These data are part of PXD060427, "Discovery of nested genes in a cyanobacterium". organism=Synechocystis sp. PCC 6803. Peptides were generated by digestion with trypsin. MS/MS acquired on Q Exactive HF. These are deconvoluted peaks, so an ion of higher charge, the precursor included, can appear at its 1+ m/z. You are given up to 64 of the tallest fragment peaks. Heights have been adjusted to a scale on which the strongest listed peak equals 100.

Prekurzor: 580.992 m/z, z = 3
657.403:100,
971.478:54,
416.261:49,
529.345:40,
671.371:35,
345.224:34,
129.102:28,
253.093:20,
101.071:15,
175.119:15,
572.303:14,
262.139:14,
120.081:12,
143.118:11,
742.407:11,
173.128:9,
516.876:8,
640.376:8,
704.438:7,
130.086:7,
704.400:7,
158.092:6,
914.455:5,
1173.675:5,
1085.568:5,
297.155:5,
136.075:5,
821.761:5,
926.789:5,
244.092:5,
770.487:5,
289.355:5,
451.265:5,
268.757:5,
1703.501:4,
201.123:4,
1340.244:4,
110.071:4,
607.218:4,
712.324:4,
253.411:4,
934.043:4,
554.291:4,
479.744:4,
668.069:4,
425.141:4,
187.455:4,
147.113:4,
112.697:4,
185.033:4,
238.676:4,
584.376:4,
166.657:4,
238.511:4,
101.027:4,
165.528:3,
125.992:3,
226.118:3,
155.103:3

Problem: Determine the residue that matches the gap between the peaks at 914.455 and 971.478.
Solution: Subtraction gives 57.023, which matches the residue mass of glycine (G) (57.021).

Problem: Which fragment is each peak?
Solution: y1 = 175.119, y3 = 345.224, y4 = 416.261, y5 = 529.345, y6 = 657.403, y7 = 770.487, b6 = 572.303, b7 = 671.371, b8 = 742.407, b10 = 914.455, b11 = 971.478, y1-NH3 = 158.092, y6-NH3 = 640.376, b6-H2O = 554.291, internal TV-CO = 173.128, internal TV = 201.123, internal AGD = 244.092, Imm-Q = 101.071

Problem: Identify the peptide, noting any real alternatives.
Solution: KGTVDAVAGDGIQLAGLR
Assignment confidence: almost certain, 99%